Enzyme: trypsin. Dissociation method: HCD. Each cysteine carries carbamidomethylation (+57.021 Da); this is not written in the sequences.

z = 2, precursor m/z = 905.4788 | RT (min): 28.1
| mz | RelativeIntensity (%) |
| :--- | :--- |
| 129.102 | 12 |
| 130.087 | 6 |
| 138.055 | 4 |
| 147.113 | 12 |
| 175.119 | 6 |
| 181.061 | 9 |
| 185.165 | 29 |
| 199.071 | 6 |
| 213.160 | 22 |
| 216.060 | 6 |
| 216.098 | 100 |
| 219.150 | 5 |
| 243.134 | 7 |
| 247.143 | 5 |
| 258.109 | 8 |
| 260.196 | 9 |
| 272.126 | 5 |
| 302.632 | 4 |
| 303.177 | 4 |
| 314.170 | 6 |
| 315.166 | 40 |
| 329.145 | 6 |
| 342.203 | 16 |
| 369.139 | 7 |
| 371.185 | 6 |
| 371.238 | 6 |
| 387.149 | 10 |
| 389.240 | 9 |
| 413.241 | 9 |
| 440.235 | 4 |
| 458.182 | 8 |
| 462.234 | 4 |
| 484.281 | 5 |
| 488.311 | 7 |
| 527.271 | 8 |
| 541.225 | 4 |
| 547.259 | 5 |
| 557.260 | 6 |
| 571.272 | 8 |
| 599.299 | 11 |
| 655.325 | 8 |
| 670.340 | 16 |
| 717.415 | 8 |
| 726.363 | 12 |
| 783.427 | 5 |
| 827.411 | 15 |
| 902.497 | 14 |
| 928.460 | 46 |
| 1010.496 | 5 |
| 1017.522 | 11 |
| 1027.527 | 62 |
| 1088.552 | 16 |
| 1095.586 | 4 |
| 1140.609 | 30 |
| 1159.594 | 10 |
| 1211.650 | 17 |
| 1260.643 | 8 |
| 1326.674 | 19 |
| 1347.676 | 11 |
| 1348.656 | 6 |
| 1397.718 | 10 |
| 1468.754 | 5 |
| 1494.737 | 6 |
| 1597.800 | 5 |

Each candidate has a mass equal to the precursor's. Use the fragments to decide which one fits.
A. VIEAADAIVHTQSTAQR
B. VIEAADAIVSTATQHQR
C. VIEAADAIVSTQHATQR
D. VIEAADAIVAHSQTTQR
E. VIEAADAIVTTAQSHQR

Chosen: E (VIEAADAIVTTAQSHQR). How many b and y ions does each candidate match? 17 for A, 18 for B, 17 for C, 17 for D and 22 for E.

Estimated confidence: confident
Peaks accounted for: 175.119 -> y1, 303.177 -> y2, 440.235 -> y3, 527.271 -> y4, 655.325 -> y5, 726.363 -> y6, 827.411 -> y7, 928.460 -> y8, 1027.527 -> y9, 1140.609 -> y10, 1211.650 -> y11, 1326.674 -> y12, 1397.718 -> y13, 1468.754 -> y14, 1597.800 -> y15, 213.160 -> b2, 342.203 -> b3, 413.241 -> b4, 484.281 -> b5, 599.299 -> b6, 670.340 -> b7, 783.427 -> b8, 1010.496 -> y9-NH3, 185.165 -> a2, 216.098 -> int. QS, 243.134 -> int. IE, 258.109 -> int. AAD, 272.126 -> int. EAA, 314.170 -> int. IEA, 329.145 -> int. AADA, 387.149 -> int. EAAD